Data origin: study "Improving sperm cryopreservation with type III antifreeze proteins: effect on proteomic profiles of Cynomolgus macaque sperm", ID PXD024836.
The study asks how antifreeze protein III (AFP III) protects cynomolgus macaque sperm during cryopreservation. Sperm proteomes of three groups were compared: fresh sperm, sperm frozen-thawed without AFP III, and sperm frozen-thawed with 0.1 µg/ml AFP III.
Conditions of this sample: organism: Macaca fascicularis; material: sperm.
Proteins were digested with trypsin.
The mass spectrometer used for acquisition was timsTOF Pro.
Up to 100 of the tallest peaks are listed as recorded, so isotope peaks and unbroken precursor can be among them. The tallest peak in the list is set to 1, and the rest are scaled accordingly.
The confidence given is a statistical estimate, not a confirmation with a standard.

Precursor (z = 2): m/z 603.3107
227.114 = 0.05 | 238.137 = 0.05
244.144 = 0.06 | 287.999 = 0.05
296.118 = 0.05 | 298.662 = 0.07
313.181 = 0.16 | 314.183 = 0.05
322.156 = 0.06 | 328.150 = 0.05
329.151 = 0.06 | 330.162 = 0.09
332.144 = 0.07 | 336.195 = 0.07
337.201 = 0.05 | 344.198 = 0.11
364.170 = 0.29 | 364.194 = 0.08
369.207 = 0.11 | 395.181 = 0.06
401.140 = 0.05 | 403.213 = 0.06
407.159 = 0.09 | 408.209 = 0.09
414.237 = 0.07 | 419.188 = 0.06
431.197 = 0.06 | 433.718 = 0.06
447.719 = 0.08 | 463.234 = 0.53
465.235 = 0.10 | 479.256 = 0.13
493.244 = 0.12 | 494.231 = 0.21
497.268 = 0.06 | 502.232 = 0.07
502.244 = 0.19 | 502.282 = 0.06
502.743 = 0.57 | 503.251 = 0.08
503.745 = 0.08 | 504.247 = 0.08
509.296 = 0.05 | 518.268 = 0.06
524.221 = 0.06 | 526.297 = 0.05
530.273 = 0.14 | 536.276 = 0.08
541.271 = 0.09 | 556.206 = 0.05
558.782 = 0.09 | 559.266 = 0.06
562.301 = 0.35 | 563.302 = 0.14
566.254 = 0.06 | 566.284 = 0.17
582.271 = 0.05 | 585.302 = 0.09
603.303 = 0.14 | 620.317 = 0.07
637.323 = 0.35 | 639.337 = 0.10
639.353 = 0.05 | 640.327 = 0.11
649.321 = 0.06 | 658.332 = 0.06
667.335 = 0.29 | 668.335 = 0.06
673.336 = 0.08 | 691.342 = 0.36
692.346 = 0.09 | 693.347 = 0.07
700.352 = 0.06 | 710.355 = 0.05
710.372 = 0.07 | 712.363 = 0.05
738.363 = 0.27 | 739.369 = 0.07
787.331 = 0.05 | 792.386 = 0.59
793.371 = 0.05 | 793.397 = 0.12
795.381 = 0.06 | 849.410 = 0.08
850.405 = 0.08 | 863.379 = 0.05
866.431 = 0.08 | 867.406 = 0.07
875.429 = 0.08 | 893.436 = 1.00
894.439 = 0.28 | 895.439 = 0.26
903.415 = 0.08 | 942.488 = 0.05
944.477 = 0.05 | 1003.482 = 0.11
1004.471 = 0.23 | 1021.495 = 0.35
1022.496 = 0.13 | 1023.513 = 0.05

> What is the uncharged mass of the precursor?
The calculation (m/z − 1.00728) × 2 returns 1204.607 Da.

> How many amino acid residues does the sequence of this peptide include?
Peptide length = 11 residues.

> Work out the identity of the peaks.
y2 +AH	227.11
y3 +H	364.17
y4 +V	463.23
y5 +V	562.30
y6 +E	691.34
y7 +T	792.39
y8 +T	893.44
y9 +Q	1021.50
b3 +ALQ	313.18
b4 +T	414.24
y6-H2O	673.34
y8-H2O	875.43
y9-H2O	1003.48
y9-NH3	1004.47
y9-H2O 2+	502.24
y9-NH3 2+	502.74
y10-H2O 2+	558.78
b5-H2O	497.27
int. TEV	330.16
b3 13C	314.18
y5 13C	563.30
y6 13C	692.35
y6 13C2	693.35
y8 13C	894.44
y8 13C2	895.44
y9 13C	1022.50

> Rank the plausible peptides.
{"ALQTTEVVHAH": "99%"}

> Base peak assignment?
m/z 893.436, ion y8, the last 8 residues (TTEVVHAH), charge 1+.

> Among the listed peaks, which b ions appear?
b3 and b4.

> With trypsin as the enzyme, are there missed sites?
None.